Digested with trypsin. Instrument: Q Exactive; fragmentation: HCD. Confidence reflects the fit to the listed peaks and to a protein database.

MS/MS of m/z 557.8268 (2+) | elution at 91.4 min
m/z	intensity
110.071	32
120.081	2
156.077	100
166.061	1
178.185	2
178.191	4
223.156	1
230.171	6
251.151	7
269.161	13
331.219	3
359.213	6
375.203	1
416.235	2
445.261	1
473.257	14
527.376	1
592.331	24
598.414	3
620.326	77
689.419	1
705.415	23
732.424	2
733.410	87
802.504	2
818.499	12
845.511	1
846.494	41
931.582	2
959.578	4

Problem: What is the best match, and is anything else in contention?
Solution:
#1 (+229.16)-EGGFLLLH (near certain)

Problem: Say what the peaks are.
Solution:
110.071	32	Imm-H
120.081	2	Imm-F
156.077	100	y1
166.061	1	none
178.185	2	none
178.191	4	none
223.156	1	none
230.171	6	cleaved tag
251.151	7	y2-H2O
269.161	13	y2
331.219	3	a1
359.213	6	b1
375.203	1	internal GGFL
416.235	2	b2
445.261	1	a3
473.257	14	b3
527.376	1	none
592.331	24	a4
598.414	3	none
620.326	77	b4
689.419	1	none
705.415	23	a5
732.424	2	none
733.410	87	b5
802.504	2	none
818.499	12	a6
845.511	1	none
846.494	41	b6
931.582	2	a7
959.578	4	b7

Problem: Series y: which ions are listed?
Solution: y1 and y2.

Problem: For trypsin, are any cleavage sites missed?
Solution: There are none.

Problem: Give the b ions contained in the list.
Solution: b1, b2, b3, b4, b5, b6 and b7.